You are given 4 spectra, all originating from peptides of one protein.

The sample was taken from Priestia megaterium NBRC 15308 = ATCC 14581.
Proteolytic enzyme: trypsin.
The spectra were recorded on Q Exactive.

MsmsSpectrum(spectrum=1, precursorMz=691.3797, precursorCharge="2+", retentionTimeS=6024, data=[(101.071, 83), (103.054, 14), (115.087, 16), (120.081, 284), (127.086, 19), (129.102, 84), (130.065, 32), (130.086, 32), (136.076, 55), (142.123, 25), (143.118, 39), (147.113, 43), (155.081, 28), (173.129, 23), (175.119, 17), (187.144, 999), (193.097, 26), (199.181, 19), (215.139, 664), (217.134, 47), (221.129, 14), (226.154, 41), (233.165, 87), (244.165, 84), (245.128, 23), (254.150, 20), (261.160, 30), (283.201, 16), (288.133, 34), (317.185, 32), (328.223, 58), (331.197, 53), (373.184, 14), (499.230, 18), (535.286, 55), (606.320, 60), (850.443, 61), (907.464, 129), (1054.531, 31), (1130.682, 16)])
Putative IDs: {"TLLFGPFAGFSPK": "99%"}
Explained peaks: y1 = 147.113, y2 = 244.165, y3 = 331.197, y5 = 535.286, y6 = 606.320, y8 = 850.443, y9 = 907.464, y10 = 1054.531, b2 = 215.139, b3 = 328.223, y1-H2O = 129.102, y1-NH3 = 130.086, y2-H2O = 226.154, a2 = 187.144, internal GP-CO = 127.086, internal GP = 155.081, internal PF-CO = 217.134, internal LF-CO = 233.165, internal PF = 245.128, internal LF = 261.160, internal GPFA = 373.184, imm(F) = 120.081

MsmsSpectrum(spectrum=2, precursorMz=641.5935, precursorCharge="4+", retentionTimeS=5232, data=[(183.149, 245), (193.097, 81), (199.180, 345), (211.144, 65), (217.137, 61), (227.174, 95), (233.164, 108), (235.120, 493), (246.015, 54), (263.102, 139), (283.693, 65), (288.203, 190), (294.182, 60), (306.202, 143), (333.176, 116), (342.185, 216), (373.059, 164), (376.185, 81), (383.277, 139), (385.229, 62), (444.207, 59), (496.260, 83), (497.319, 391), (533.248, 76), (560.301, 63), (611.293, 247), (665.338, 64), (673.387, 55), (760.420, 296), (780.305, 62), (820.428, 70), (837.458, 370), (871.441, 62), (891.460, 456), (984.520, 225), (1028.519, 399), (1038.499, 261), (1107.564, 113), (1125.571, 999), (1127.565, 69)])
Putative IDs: {"LIRNPQDFIMPIPHMSLVQGEK": "99%"}
Explained peaks: y3 = 333.176, y5 = 560.301, y6 = 673.387, y7 = 760.420, y8 = 891.460, y9 = 1028.519, y10 = 1125.571, b2 = 227.174, b3 = 383.277, b4 = 497.319, b7 = 837.458, b8 = 984.520, y4-NH3 = 444.207, y10-H2O = 1107.564, b7-NH3 = 820.428, a2 = 199.180, internal PI-CO = 183.149, internal PI = 211.144, internal PH = 235.120, internal DF = 263.102, internal IMP = 342.185, internal DFI = 376.185, internal RNPQ = 496.260

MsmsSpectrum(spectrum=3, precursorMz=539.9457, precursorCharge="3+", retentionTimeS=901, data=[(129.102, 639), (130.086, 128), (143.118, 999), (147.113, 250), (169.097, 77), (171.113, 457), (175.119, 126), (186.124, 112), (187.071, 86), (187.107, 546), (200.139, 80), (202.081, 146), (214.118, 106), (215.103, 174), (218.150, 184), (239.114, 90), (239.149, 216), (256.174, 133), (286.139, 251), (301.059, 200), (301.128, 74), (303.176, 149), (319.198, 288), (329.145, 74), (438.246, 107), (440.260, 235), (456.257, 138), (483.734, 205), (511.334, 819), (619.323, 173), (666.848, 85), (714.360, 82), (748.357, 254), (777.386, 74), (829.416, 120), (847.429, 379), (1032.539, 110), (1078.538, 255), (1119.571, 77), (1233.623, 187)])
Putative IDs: {"VADVNSGKVEYHTAK": "99%"}
Explained peaks: y1 = 147.113, y2 = 218.150, y3 = 319.198, y4 = 456.257, y5 = 619.323, y6 = 748.357, y7 = 847.429, y9 = 1032.539, y10 = 1119.571, y11 = 1233.623, y12(2+) = 666.848, b2 = 171.113, b3 = 286.139, y1-H2O = 129.102, y1-NH3 = 130.086, y2-H2O = 200.139, y4-H2O = 438.246, y7-H2O = 829.416, a2 = 143.118, internal GK = 186.124, internal AD = 187.071, internal DV-CO = 187.107, internal NS = 202.081, internal VN = 214.118, internal DV = 215.103, internal HT = 239.114, internal YH = 301.128, internal DVN = 329.145

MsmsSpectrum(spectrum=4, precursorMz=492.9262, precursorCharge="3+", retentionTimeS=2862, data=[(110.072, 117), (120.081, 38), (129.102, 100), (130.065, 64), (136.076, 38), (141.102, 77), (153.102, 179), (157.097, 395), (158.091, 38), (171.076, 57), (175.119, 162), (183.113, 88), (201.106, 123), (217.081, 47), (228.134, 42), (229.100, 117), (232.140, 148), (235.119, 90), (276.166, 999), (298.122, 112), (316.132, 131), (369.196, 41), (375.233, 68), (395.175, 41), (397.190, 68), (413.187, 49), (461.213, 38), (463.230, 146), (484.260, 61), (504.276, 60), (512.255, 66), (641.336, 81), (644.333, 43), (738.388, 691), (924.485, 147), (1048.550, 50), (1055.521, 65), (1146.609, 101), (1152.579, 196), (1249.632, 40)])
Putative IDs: {"VGAPPMSVPHLDTR": "99%"}
Explained peaks: y1 = 175.119, y2 = 276.166, y4 = 504.276, y5 = 641.336, y6 = 738.388, y8 = 924.485, y9 = 1055.521, y10 = 1152.579, y11 = 1249.632, b2 = 157.097, b3 = 228.134, y1-NH3 = 158.091, a2 = 129.102, internal PM-CO = 201.106, internal DT = 217.081, internal PM = 229.100, internal PH = 235.119, internal PMS-H2O = 298.122, internal PMS = 316.132, internal APPM = 397.190, internal PPMS = 413.187, internal PHLD = 463.230, internal PPMSV = 512.255, imm(H) = 110.072

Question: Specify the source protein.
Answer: Probable malate:quinone oxidoreductase (mqo, A0A0B6AR17).

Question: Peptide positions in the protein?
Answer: LIRNPQDFIMPIPHMSLVQGEK (103-124), VADVNSGKVEYHTAK (223-237), VGAPPMSVPHLDTR (293-306), TLLFGPFAGFSPK (313-325).

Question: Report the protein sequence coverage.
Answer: Residues covered: 64; residues in the protein: 500; coverage: 13%.